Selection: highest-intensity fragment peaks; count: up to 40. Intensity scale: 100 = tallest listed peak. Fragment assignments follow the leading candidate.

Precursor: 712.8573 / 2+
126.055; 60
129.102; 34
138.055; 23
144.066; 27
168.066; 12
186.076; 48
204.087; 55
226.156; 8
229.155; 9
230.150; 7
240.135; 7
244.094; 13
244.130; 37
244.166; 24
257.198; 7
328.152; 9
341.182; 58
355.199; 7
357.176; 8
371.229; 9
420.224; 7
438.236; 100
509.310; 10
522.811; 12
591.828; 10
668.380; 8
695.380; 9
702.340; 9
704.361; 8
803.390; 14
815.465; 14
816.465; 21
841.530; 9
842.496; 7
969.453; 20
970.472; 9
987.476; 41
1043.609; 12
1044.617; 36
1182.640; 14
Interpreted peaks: 244.13 y2; 341.18 y3; 438.24 y4; 702.34 b8; 803.39 b9; 987.48 b11; 420.22 y4-H2O; 240.14 b3-NH3
Proposed sequence: AKGSGDSVTPSPPPQ
Confidence: highly likely, 90%
Bond coverage: 5 of 14; Source protein: Uncharacterized protein LOC103517353 (LOC103517353, A0A3Q0JF22); Organism: Diaphorina citri

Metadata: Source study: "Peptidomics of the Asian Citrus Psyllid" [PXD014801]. The sample comes from Diaphorina citri. A protease was not used on the sample before the peptides were measured. Instrument | Orbitrap Fusion Lumos.